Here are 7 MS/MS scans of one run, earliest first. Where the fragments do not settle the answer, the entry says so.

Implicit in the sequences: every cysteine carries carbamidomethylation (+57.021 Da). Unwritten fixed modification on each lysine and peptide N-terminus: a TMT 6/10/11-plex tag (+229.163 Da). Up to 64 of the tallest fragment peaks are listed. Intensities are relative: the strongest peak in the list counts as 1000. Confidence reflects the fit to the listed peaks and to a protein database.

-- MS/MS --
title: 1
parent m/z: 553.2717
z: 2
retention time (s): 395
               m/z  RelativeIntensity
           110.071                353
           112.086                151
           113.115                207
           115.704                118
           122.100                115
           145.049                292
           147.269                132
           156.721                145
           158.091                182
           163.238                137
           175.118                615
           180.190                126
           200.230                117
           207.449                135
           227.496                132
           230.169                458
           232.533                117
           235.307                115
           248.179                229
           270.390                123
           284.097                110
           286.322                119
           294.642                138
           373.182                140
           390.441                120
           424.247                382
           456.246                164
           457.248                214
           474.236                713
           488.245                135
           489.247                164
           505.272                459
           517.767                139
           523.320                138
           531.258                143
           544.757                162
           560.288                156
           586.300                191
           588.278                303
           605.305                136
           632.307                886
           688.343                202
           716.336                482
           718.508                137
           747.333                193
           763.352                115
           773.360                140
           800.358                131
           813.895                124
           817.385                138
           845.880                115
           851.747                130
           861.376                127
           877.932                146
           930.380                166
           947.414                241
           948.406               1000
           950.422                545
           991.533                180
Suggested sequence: EDNQTNR (strong)
Modifications: only the fixed ones | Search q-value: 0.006 | Precursor neutral mass: 1104.529 Da | Residues the ladder does not order: none
Fragment ions: y(1) at 175.118; y(5) at 632.307; y(6) at 747.333; b(2) at 474.236; b(3) at 588.278; b(4) at 716.336; b(5) at 817.385; y(1)-NH3 at 158.091; y(3)-NH3 at 373.182; b(5)-NH3 at 800.358; a(3) at 560.288; a(4) at 688.343; precursor-NH3²⁺ at 544.757; R-NH3 immonium at 112.086; whole tag at 230.169

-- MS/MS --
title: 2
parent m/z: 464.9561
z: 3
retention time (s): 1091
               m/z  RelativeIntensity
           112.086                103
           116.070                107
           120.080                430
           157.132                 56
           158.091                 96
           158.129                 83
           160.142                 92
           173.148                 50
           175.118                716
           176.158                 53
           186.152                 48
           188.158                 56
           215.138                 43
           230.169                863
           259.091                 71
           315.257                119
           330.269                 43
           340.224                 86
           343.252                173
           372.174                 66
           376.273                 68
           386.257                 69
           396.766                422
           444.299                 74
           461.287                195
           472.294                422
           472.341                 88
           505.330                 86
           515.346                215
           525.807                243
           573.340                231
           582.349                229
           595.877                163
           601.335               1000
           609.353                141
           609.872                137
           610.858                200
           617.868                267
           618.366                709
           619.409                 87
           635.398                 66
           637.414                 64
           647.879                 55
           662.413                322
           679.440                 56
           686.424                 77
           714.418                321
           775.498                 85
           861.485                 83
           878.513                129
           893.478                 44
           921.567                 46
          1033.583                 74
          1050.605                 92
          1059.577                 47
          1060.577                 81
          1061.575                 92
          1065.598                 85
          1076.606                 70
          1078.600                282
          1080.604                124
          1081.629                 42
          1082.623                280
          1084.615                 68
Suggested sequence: LEELFRK (weak); alternatively LEEFLRK (very weak); alternatively IEEFIRK (very weak)
Precursor neutral mass: 1391.846 Da
Fragment ions, taking the likeliest candidate: y(1) at 376.273; y(3) at 679.440; y(3)²⁺ at 340.224; y(4)²⁺ at 396.766; y(5) at 921.567; y(5)²⁺ at 461.287; y(6) at 1050.605; y(6)²⁺ at 525.807; b(1) at 343.252; b(2) at 472.294; b(3) at 601.335; b(4) at 714.418; b(5) at 861.485; y(2)-NH3 at 515.346; y(3)-NH3 at 662.413; y(4)-NH3 at 775.498; y(6)-NH3 at 1033.583; a(1) at 315.257; a(2) at 444.299; a(3) at 573.340; a(4) at 686.424; internal EE at 259.091; internal EEL at 372.174; R-NH3 immonium at 112.086; F immonium at 120.080; whole tag at 230.169

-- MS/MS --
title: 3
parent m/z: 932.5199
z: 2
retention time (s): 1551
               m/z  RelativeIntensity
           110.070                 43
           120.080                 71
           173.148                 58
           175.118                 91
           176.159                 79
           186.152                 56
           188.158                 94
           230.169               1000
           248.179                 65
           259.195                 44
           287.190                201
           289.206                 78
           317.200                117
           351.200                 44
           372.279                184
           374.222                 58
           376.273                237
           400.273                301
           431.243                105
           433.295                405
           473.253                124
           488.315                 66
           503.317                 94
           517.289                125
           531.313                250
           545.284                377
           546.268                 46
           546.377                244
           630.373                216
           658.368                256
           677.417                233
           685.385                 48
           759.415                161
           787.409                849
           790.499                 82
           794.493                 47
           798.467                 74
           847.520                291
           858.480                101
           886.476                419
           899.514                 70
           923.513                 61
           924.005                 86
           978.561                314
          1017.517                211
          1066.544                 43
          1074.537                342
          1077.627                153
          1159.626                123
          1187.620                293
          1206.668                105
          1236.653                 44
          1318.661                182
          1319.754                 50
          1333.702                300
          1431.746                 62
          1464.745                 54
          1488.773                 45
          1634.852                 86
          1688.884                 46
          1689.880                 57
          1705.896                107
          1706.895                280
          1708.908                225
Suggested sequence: SGGNLEVMGLMLGK (very strong)
Modifications: only the fixed ones | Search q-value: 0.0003 | Precursor neutral mass: 1863.025 Da | Residues the ladder does not order: none
Fragment ions: y(1) at 376.273; y(2) at 433.295; y(3) at 546.377; y(4) at 677.417; y(5) at 790.499; y(6) at 847.520; y(7) at 978.561; y(8) at 1077.627; y(9) at 1206.668; y(10) at 1319.754; b(1) at 317.200; b(2) at 374.222; b(3) at 431.243; b(4) at 545.284; b(5) at 658.368; b(6) at 787.409; b(7) at 886.476; b(8) at 1017.517; b(9) at 1074.537; b(10) at 1187.620; b(11) at 1318.661; b(12) at 1431.746; b(13) at 1488.773; a(1) at 289.206; a(4) at 517.289; a(5) at 630.373; a(6) at 759.415; a(7) at 858.480; a(10) at 1159.626; precursor-H2O²⁺ at 923.513; precursor-NH3²⁺ at 924.005; whole tag at 230.169

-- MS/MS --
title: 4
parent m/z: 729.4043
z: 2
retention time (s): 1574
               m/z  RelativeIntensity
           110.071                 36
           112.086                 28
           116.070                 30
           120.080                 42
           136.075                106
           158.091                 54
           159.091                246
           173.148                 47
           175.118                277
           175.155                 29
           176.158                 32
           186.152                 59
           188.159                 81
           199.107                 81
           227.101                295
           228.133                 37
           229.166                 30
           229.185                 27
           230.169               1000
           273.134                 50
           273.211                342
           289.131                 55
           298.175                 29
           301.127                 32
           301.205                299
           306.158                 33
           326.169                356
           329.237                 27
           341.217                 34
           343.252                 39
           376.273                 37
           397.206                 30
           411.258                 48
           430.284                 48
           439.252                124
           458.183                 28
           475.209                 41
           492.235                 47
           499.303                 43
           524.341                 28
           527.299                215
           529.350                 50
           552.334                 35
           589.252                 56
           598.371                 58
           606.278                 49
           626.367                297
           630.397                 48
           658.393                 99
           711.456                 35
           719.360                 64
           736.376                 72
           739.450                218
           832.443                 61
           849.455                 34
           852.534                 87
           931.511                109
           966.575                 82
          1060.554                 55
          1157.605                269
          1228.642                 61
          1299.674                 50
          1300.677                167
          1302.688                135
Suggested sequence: APEVILNWMR (very strong)
Modifications: only the fixed ones | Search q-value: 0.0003 | Precursor neutral mass: 1456.794 Da | Residues the ladder does not order: none
Fragment ions: y(1) at 175.118; y(2) at 306.158; y(3) at 492.235; y(4) at 606.278; y(5) at 719.360; y(6) at 832.443; y(7) at 931.511; y(8) at 1060.554; y(9) at 1157.605; b(1) at 301.205; b(3) at 527.299; b(4) at 626.367; b(5) at 739.450; b(6) at 852.534; b(7) at 966.575; y(1)-NH3 at 158.091; y(2)-NH3 at 289.131; y(3)-NH3 at 475.209; y(4)-NH3 at 589.252; a(1) at 273.211; a(3) at 499.303; a(4) at 598.371; a(5) at 711.456; internal PE-CO at 199.107; internal PE at 227.101; internal LN at 228.133; internal NW-CO at 273.134; internal NW at 301.127; internal PEV at 326.169; internal ILN at 341.217; internal PEVI at 439.252; internal PEVIL at 552.334; R-NH3 immonium at 112.086; W immonium at 159.091; whole tag at 230.169

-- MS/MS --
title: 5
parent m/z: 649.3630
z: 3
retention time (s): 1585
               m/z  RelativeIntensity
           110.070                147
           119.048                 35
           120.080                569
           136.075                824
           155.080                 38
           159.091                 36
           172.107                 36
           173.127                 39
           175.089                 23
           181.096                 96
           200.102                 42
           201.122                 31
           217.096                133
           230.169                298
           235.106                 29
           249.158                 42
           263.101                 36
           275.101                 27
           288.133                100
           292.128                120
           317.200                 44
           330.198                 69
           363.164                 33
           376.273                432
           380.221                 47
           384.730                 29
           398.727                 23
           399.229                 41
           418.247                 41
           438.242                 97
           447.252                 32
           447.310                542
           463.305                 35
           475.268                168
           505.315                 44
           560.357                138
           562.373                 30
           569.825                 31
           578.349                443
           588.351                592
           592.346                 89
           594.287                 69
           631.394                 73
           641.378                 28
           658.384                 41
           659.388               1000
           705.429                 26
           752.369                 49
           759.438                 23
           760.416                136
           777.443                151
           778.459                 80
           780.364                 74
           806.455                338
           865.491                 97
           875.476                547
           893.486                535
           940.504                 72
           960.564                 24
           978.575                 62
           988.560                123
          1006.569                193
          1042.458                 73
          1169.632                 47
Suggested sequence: STGLAFSLYQAMAK (very strong)
Modifications: only the fixed ones | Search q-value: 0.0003 | Precursor neutral mass: 1945.067 Da | Residues the ladder does not order: Q10-A11
Fragment ions: y(1) at 376.273; y(2) at 447.310; y(3) at 578.349; y(5) at 777.443; y(6) at 940.504; b(1) at 317.200; b(2) at 418.247; b(3) at 475.268; b(4) at 588.351; b(5) at 659.388; b(6) at 806.455; b(7) at 893.486; b(8) at 1006.569; b(9) at 1169.632; y(5)-NH3 at 760.416; b(5)-H2O at 641.378; b(7)-H2O at 875.476; b(8)-H2O at 988.560; a(4) at 560.357; a(5) at 631.394; a(6) at 778.459; a(7) at 865.491; a(8) at 978.575; internal QA-CO at 172.107; internal SL-CO at 173.127; internal QA at 200.102; internal SL at 201.122; internal FS-H2O at 217.096; internal FS at 235.106; internal YQ at 292.128; internal YQA at 363.164; F immonium at 120.080; Y immonium at 136.075; whole tag at 230.169

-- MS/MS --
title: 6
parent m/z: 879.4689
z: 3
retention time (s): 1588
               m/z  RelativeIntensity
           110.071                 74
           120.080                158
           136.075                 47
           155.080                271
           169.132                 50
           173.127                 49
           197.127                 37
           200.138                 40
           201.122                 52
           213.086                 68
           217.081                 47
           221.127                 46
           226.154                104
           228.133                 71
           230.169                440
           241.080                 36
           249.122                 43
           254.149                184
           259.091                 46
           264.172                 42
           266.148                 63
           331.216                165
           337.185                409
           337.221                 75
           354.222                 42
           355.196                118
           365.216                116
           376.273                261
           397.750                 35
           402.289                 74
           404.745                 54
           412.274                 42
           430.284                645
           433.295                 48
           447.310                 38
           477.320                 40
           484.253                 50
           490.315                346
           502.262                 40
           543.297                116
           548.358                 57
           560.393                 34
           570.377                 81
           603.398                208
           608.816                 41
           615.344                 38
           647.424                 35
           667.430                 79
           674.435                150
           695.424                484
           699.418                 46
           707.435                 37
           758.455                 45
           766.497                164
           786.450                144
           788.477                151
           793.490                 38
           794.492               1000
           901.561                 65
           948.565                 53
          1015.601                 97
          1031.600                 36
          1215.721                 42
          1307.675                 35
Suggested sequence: NIIHTYNMLPDAMGFELAK (very strong)
Modifications: only the fixed ones | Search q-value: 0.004 | Precursor neutral mass: 2635.385 Da | Residues the ladder does not order: N1-I3, Y6-N7, P10-E16
Fragment ions: y(1) at 376.273; y(2) at 447.310; y(3) at 560.393; y(10) at 1307.675; b(3) at 570.377; b(4) at 707.435; b(4)²⁺ at 354.222; b(5)²⁺ at 404.745; b(7)²⁺ at 543.297; b(8)²⁺ at 608.816; y(2)-NH3 at 430.284; H immonium at 110.071; F immonium at 120.080; Y immonium at 136.075; whole tag at 230.169

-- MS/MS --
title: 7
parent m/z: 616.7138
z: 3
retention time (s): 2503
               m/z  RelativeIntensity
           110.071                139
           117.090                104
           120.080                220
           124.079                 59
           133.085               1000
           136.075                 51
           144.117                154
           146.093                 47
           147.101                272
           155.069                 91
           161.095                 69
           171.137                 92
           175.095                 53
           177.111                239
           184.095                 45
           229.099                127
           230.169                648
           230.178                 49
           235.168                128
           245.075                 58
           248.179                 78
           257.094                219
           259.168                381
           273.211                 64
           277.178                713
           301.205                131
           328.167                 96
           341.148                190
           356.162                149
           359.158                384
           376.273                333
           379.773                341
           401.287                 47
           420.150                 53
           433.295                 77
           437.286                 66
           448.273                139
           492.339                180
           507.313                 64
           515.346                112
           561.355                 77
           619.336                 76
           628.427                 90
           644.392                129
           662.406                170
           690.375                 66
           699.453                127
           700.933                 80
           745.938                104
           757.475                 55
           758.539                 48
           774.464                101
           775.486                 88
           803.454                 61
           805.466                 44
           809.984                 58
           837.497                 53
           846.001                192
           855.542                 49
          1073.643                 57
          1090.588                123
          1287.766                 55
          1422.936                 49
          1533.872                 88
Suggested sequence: AFLTLAEDILRK (very strong)
Modifications: only the fixed ones | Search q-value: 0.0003 | Precursor neutral mass: 1847.120 Da | Residues the ladder does not order: A6-E7, I9-R11
Fragment ions: y(1) at 376.273; y(4) at 758.539; y(4)²⁺ at 379.773; y(5)²⁺ at 437.286; y(7) at 1073.643; y(9) at 1287.766; y(9)²⁺ at 644.392; y(10)²⁺ at 700.933; y(11)²⁺ at 774.464; b(1) at 301.205; b(2) at 448.273; b(3) at 561.355; b(4) at 662.406; b(5) at 775.486; b(8) at 1090.588; y(2)-NH3 at 515.346; y(3)-NH3 at 628.427; b(5)-H2O at 757.475; a(1) at 273.211; F immonium at 120.080; whole tag at 230.169

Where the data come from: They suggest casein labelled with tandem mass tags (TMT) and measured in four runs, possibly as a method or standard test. Protein cleavage by trypsin. Fragmentation by HCD.